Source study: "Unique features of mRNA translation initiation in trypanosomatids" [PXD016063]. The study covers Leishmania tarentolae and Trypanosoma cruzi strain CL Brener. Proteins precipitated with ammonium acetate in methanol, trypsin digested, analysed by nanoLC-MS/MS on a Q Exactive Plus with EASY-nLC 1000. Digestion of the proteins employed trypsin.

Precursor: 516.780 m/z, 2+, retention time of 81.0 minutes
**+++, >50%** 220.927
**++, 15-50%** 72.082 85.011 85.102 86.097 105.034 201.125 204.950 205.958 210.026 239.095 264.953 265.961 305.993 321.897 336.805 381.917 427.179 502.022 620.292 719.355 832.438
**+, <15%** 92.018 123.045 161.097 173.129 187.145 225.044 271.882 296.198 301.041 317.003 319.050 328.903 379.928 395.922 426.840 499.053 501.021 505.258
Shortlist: {"VTIVDC[Carbamidomethyl]GRL": "very strong"}
Modified residues: carbamidomethylation on C6; Molecular formula: C43H77N13O14S; Theoretical neutral mass: 1031.5434 Da; Order not fixed by the main ion series: V1-T2, C6-L9
Identified fragments:
y_4 505.258
y_5 620.292
y_6 719.355
y_7 832.438
b_2 201.125
b_3-H2O 296.198
a_2 173.129
immonium V 72.082
immonium L/I 86.097